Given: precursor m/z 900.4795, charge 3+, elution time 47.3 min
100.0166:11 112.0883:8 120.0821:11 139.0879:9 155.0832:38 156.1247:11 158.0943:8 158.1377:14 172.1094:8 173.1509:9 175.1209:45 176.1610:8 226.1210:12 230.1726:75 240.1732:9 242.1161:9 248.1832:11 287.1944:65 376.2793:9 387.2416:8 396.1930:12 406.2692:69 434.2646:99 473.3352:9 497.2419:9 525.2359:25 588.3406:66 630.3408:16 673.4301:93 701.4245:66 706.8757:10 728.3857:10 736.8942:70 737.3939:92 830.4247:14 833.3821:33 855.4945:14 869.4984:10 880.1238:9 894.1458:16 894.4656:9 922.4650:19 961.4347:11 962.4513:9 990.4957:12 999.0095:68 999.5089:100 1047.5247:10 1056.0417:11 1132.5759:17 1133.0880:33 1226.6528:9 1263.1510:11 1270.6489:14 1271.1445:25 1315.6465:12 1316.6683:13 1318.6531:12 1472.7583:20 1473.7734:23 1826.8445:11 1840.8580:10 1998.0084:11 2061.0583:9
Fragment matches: 175.1209 -> y1 +R | 833.3821 -> y9 | 1473.7734 -> y13 | 737.3939 -> y13 2+ | 830.4247 -> y15 2+ +GE | 922.4650 -> y17 2+ +PS | 1998.0084 -> y19 +PG | 999.5089 -> y19 2+ | 1056.0417 -> y20 2+ +L | 1133.0880 -> y22 2+ +PG | 287.1944 -> b1 +[TMT6plex]-G | 434.2646 -> b2 +F | 588.3406 -> b4 +PG | 701.4245 -> b5 +L | 855.4945 -> b7 +PG | 158.0943 -> y1-NH3 | 728.3857 -> y13-H2O 2+ | 990.4957 -> y19-H2O 2+ | 1047.5247 -> y20-NH3 2+ | 406.2692 -> a2 | 673.4301 -> a5 | 894.1458 -> prec-H2O 3+ | 894.4656 -> prec-NH3 3+ | 155.0832 -> internal-PG | 242.1161 -> internal-GPS | 396.1930 -> internal-PGPSG | 525.2359 -> internal-PGPSGE | 112.0883 -> Imm-R-NH3 | 120.0821 -> Imm-F | 230.1726 -> whole tag
Putative peptide: [TMT6plex]-GFPGLPGPSGEPGK[TMT6plex]Q[Deamidated]GPSGSSGER as its M+1 isotope - tentative, 50%; or [TMT6plex]-GFPGLPGPSGEPGK[TMT6plex]QGPSGSSGER as its M+2 isotope - tentative, 40%
A deamidated peptide is hard to tell from a heavier isotope of the unmodified one.
Neutral mass: 2698.417 Da (M+1 peak)

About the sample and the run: The sample: organism: Mus musculus; material: skin; treatment: vehicle (propylene glycol, ethanol, water); time: 1 week; fraction: 4. Digestion protease: trypsin. The fragmentation method was HCD, and the measurements were made on Q Exactive.